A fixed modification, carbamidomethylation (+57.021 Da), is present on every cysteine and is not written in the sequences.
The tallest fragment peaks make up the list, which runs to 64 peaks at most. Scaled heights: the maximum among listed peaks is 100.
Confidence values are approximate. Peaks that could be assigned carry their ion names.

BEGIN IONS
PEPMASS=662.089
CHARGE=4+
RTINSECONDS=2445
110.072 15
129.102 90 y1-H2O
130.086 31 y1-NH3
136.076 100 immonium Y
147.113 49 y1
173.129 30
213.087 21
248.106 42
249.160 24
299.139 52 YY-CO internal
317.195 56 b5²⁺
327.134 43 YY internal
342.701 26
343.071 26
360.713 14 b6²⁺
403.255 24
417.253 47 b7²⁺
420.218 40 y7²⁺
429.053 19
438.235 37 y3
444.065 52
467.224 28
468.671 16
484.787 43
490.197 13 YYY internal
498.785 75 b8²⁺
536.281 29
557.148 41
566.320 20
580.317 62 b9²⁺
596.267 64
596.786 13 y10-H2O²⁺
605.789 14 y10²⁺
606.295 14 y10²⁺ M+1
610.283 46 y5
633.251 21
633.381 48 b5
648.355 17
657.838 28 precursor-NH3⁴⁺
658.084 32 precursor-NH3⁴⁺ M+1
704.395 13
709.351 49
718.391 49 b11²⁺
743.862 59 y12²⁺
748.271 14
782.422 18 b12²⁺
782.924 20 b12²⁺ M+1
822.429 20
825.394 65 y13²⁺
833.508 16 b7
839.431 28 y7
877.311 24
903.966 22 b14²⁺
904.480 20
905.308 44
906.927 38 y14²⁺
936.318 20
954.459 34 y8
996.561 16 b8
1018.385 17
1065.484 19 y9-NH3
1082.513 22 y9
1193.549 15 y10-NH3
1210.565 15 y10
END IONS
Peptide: RKYGKSLYYYIQQDTKGDYQK (confidence 99%)
Modifications: none
Monoisotopic mass: 2644.3286 Da
Matched intensity: 63%
Bond coverage: 12 of 20
Order not shown by the fragments: R1-K5, Y10-I11, T15-K16, G17-D18, Y19-Q20

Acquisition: The sample analysed here came from Homo sapiens. Peptides were generated by digestion with trypsin. Fragmented using HCD.